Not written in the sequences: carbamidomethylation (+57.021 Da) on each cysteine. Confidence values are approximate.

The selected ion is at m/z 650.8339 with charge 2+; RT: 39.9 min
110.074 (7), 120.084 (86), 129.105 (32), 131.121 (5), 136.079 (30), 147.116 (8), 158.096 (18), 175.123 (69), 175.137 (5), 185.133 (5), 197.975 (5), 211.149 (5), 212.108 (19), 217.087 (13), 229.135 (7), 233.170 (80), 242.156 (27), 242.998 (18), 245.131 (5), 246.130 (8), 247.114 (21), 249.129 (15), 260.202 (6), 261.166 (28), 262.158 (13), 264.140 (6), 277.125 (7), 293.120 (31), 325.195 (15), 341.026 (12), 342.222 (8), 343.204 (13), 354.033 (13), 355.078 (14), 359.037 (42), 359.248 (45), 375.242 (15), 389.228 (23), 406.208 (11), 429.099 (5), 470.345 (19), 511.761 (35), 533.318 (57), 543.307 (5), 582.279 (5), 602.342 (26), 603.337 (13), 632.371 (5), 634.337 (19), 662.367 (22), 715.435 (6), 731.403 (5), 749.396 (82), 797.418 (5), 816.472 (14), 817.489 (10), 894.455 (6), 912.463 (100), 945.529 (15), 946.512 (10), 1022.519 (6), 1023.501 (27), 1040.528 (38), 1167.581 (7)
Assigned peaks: 120.084 (imm(F)) | 375.242 (y_3)
Candidate peptides:
#1 FLQYSEGTLSR (toss-up, 60%)
Neutral mass: 1299.653 Da

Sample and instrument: Organism: Homo sapiens. MS/MS fragmentation: HCD.